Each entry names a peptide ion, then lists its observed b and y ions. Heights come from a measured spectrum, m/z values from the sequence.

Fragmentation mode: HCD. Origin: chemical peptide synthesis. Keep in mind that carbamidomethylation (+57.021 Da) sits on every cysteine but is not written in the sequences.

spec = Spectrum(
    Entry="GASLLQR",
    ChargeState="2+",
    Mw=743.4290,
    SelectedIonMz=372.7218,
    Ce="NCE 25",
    peak_list=[(129.07,233,"b2"),(175.12,101,"y1"),(216.10,147,"b3"),(265.18,32,"y4^2"),(303.18,270,"y2"),(308.69,87,"y5^2"),(329.18,30,"b4"),(344.21,4,"y6^2"),(416.26,999,"y3"),(442.27,20,"b5"),(529.35,310,"y4"),(616.38,832,"y5")]
)

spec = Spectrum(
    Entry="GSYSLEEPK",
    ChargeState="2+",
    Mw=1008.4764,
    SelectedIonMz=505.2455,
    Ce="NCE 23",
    peak_list=[(145.06,215,"b2"),(147.11,22,"y1"),(244.17,443,"y2"),(308.12,83,"b3"),(308.17,10,"y5^2"),(351.69,10,"y6^2"),(373.21,132,"y3"),(395.16,144,"b4"),(433.22,999,"y7^2"),(476.73,58,"y8^2"),(502.25,418,"y4"),(508.24,32,"b5"),(615.33,456,"y5"),(637.28,16,"b6"),(702.37,964,"y6"),(766.33,20,"b7"),(863.38,4,"b8"),(865.43,318,"y7")]
)

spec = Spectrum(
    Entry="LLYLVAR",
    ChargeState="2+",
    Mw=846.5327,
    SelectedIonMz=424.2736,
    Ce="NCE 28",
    peak_list=[(175.12,65,"y1"),(227.18,221,"b2"),(246.16,29,"y2"),(345.22,160,"y3"),(390.24,47,"b3"),(458.31,295,"y4"),(621.37,999,"y5"),(734.46,161,"y6")]
)

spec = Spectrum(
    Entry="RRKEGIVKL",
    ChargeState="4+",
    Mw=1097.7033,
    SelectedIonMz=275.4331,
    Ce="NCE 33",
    peak_list=[(132.10,114,"y1"),(157.11,222,"b2^2"),(209.79,61,"b5^3"),(221.16,480,"b3^2"),(260.20,949,"y2"),(285.68,195,"b4^2"),(313.21,239,"b2"),(314.19,999,"b5^2"),(359.27,163,"y3"),(370.73,247,"b6^2"),(420.26,38,"b7^2"),(627.37,173,"b5"),(740.45,56,"b6")]
)

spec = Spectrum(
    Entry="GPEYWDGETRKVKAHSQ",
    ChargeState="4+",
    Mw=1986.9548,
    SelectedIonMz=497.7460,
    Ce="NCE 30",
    peak_list=[(147.08,184,"y1"),(155.08,568,"b2"),(234.11,180,"y2"),(284.12,334,"b3"),(285.65,17,"y5^2"),(335.19,39,"y6^2"),(352.21,99,"y9^3"),(371.17,46,"y3"),(395.22,14,"y10^3"),(414.23,247,"y11^3"),(442.20,47,"y4"),(452.57,99,"y12^3"),(477.29,18,"y8^2"),(514.60,277,"y13^3"),(527.81,168,"y9^2"),(568.95,473,"y14^3"),(570.30,84,"y5"),(585.63,18,"b15^3"),(592.33,63,"y10^2"),(611.97,208,"y15^3"),(620.84,625,"y11^2"),(633.27,26,"b5"),(644.32,15,"y16^3"),(678.35,999,"y12^2"),(748.29,23,"b6"),(771.39,618,"y13^2"),(852.93,50,"y14^2")]
)

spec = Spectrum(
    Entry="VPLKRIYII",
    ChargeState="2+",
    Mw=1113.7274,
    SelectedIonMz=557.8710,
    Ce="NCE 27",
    peak_list=[(132.10,49,"y1"),(197.13,66,"b2"),(245.19,51,"y2"),(435.78,67,"b7^2"),(459.81,37,"y7^2"),(492.32,326,"b8^2"),(508.34,999,"y8^2"),(677.43,53,"y5"),(707.49,18,"b6"),(805.53,85,"y6"),(870.56,67,"b7"),(918.61,160,"y7"),(983.64,27,"b8")]
)

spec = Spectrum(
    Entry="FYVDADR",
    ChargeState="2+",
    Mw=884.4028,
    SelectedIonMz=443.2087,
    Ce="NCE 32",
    peak_list=[(175.12,322,"y1"),(288.14,5,"y5^2"),(290.15,20,"y2"),(311.14,148,"b2"),(361.18,541,"y3"),(369.67,3,"y6^2"),(476.21,428,"y4"),(575.28,999,"y5"),(738.34,269,"y6")]
)

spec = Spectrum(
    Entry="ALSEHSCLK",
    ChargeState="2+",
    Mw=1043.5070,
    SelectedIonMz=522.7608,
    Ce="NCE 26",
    peak_list=[(147.11,160,"y1"),(185.13,294,"b2"),(260.20,50,"y2"),(272.16,79,"b3"),(322.66,101,"y5^2"),(387.18,50,"y6^2"),(401.20,13,"b4"),(420.23,67,"y3"),(430.70,842,"y7^2"),(487.24,341,"y8^2"),(507.26,222,"y4"),(538.26,80,"b5"),(625.29,24,"b6"),(644.32,327,"y5"),(773.36,174,"y6"),(785.32,65,"b7"),(860.39,999,"y7"),(898.41,126,"b8"),(973.48,11,"y8")]
)

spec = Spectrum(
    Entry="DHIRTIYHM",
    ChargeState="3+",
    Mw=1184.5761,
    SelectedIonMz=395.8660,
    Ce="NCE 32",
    peak_list=[(150.06,886,"y1"),(253.09,999,"b2"),(261.64,125,"b4^2"),(287.12,455,"y2"),(312.17,353,"b5^2"),(366.18,111,"b3"),(368.71,375,"b6^2"),(410.71,140,"y6^2"),(450.18,139,"y3"),(450.24,111,"b7^2"),(467.25,583,"y7^2"),(518.77,35,"b8^2"),(522.28,65,"b4"),(535.78,50,"y8^2"),(563.26,39,"y4"),(623.33,249,"b5"),(664.31,28,"y5"),(736.41,472,"b6"),(899.47,473,"b7")]
)

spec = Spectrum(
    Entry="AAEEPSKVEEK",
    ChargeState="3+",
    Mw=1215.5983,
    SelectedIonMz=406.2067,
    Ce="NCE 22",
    peak_list=[(143.08,192,"b2"),(147.11,206,"y1"),(276.16,156,"y2"),(408.73,357,"y7^2"),(537.77,713,"y9^2"),(573.29,999,"y10^2"),(816.45,205,"y7")]
)

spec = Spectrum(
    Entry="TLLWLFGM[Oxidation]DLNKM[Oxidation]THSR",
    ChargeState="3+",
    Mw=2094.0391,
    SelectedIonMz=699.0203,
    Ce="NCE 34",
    peak_list=[(175.12,181,"y1"),(215.14,999,"b2"),(262.15,96,"y2"),(328.22,235,"b3"),(399.21,115,"y3"),(500.26,129,"y4"),(501.76,36,"y8^2"),(514.30,88,"b4"),(559.27,31,"y9^2"),(627.39,21,"b5"),(632.79,45,"y10^2"),(647.29,81,"y5"),(661.30,216,"y11^2"),(734.84,410,"y12^2"),(775.39,66,"y6"),(791.38,342,"y13^2"),(884.42,202,"y14^2"),(889.43,112,"y7"),(917.45,24,"b15^2"),(940.96,107,"y15^2"),(997.50,61,"y16^2"),(1002.51,105,"y8"),(1117.54,55,"y9"),(1321.60,49,"y11")]
)

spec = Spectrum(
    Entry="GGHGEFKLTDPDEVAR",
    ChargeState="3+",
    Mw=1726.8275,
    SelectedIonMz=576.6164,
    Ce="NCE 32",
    peak_list=[(175.12,104,"y1"),(246.16,37,"y2"),(252.11,139,"b3"),(309.13,44,"b4"),(343.68,361,"y6^2"),(345.22,72,"y3"),(401.19,25,"y7^2"),(413.71,92,"b8^2"),(438.17,107,"b5"),(464.24,67,"b9^2"),(474.27,174,"y4"),(521.75,156,"b10^2"),(572.30,39,"y10^2"),(585.24,148,"b6"),(589.29,115,"y5"),(686.35,999,"y6"),(713.34,117,"b7"),(738.87,73,"y13^2"),(801.37,185,"y7"),(826.42,33,"b8"),(902.42,244,"y8"),(1015.51,104,"y9")]
)